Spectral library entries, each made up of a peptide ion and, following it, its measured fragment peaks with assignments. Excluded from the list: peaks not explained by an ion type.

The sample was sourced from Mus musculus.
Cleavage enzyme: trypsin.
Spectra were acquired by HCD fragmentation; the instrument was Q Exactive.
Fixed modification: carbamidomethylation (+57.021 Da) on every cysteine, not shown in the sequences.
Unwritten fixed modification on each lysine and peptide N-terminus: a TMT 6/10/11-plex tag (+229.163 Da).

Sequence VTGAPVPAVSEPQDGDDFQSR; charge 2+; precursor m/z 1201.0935
'230.1703': 100 "tag ion"
'558.3451': 94 "b4"
'487.3078': 70 "b3"
'537.2782': 62 "y4"
'329.2387': 56 "b1"
'530.3508': 47 "a4"
'824.3532': 44 "y7"
'652.3032': 40 "y5"
'754.4653': 31 "b6"
'430.2868': 31 "b2"
'301.2438': 30 "a1"
'655.3978': 20 "b5"
'726.4733': 19 "a6"
'1164.4896': 17 "y10"
'169.0973': 14 "int AP"
'175.1192': 12 "y1"
'922.5552': 11 "b8"
'120.0812': 10 "imm F"
'1647.7180': 8 "y15"
'469.2980': 5 "b3-H2O"
'513.1949': 4 "int PQDGD"
'158.0926': 4 "y1-NH3"
'1238.6962': 4 "b11 M+1"
'459.3118': 4 "a3"
'268.1660': 4 "int APV"
'1237.6934': 3 "b11"
'939.3743': 3 "y8"
'484.2384': 3 "int PAVSE"
'412.2769': 3 "b2-H2O"
'245.1241': 3 "y2-NH3"
'276.1344': 3 "int FQ"
'365.2169': 3 "int APVP"
'390.2099': 3 "y3"
P(correct): 0.99

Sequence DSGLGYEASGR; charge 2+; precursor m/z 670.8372
'996.4758': 100 "y10"
'659.3570': 92 "b5"
'230.1704': 89 "tag ion"
'175.1192': 87 "y1"
'390.2098': 71 "y4"
'158.0926': 69 "y1-NH3"
'345.1972': 69 "b1"
'136.0759': 64 "imm Y"
'951.4627': 47 "b7"
'602.3353': 41 "b4"
'489.2512': 40 "b3"
'822.4196': 36 "b6"
'574.3404': 29 "a4"
'215.1141': 27 "y2-NH3"
'112.0874': 26 "imm R-NH3"
'432.2295': 23 "b2"
'794.4235': 22 "a6"
'302.1463': 20 "y3-NH3"
'661.8319': 19 "precursor-H2O^2+"
'739.3380': 19 "y7"
'404.2350': 18 "a2"
'102.0555': 17 "imm E"
'1022.4976': 15 "b8"
'923.4687': 14 "a7"
'909.4449': 13 "y9"
'193.0974': 13 "int GY-CO"
'232.1407': 11 "y2"
'221.0922': 11 "int GY"
P(correct): 0.99

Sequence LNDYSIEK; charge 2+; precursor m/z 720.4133
'230.1705': 100 "tag ion"
'572.3254': 31 "b3"
'376.2761': 29 "y1"
'315.2596': 15 "a1"
'343.2547': 14 "b1"
'505.3191': 13 "y2"
'868.4984': 13 "y5"
'457.2974': 6 "b2"
'705.4347': 6 "y4"
'822.4211': 6 "b5"
'136.0760': 4 "imm Y"
'711.9023': 4 "precursor-NH3^2+"
'618.4032': 4 "y3"
'1098.5702': 3 "y7 M+1"
'907.5067': 3 "a6"
'936.5067': 3 "b6 M+1"
'735.3891': 3 "b4"
'935.5053': 3 "b6"
'1097.5669': 3 "y7"
'983.5226': 3 "y6"
'1064.5485': 2 "b7"
'794.4242': 2 "a5"
'487.3084': 2 "y2-H2O"
'555.2994': 2 "b3-NH3"
P(correct): 0.99

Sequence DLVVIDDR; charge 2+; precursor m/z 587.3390
'175.1192': 100 "y1"
'290.1461': 100 "y2"
'345.1976': 44 "b1"
'557.3505': 41 "b3"
'458.2816': 36 "b2"
'656.4175': 25 "b4"
'230.1704': 20 "tag ion"
'430.2878': 12 "a2"
'884.5289': 12 "b6"
'273.1195': 12 "y2-NH3"
'158.0927': 11 "y1-NH3"
'529.3552': 9 "a3"
'829.4775': 8 "y7"
'112.0873': 6 "imm R-NH3"
'388.1482': 3 "y3-NH3"
'157.1086': 2 "y1-H2O"
'617.3281': 2 "y5"
'229.1187': 2 "int ID"
'201.1238': 2 "int ID-CO"
'518.2535': 2 "y4"
'405.1739': 2 "y3"
'231.0616': 2 "int DD"
P(correct): 0.99

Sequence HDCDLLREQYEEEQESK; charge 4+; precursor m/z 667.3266
'376.2759': 100 "y1"
'102.0555': 64 "imm E"
'230.1704': 54 "tag ion"
'463.3081': 47 "y2"
'136.0759': 45 "imm Y"
'698.8460': 27 "b9^2+"
'110.0718': 27 "imm H"
'592.3506': 25 "y3"
'844.8992': 22 "b11^2+"
'757.3140': 20 "b4"
'909.4195': 20 "b12^2+"
'482.2571': 16 "b2"
'101.0715': 16 "imm Q"
'379.1605': 16 "b4^2+"
'780.8794': 10 "b10^2+ M+1"
'367.2292': 10 "b1"
'351.7031': 9 "y4-H2O^2+"
'780.3779': 9 "b10^2+"
'634.8169': 8 "b8^2+"
'574.3403': 8 "y3-H2O"
'466.2350': 6 "b9^3+"
P(correct): 0.99

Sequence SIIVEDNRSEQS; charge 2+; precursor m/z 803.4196
'230.1702': 100 "tag ion"
'720.3270': 88 "y6"
'317.2023': 71 "b1"
'430.2863': 62 "b2"
'543.3707': 51 "b3"
'886.5096': 43 "b6"
'642.4383': 31 "b4"
'402.2914': 28 "a2"
'289.2072': 20 "a1"
'771.4808': 19 "b5"
'217.0819': 15 "y2-NH3"
'1063.4657': 11 "y9"
'1176.5569': 11 "y10"
'412.2752': 10 "b2-H2O"
'687.3691': 10 "b10^2+ M+1"
'750.8920': 10 "b11^2+"
'703.3019': 9 "y6-NH3"
'794.4059': 9 "precursor-H2O^2+"
'216.0979': 9 "y2-H2O"
'835.3526': 9 "y7"
'686.8651': 9 "b10^2+"
'487.2256': 8 "int NRSE"
'964.3962': 8 "y8"
'515.3754': 8 "a3"
'702.3169': 8 "y6-H2O"
'234.1084': 7 "y2"
'271.1515': 7 "int NR"
'578.8307': 6 "b8^2+"
P(correct): 0.99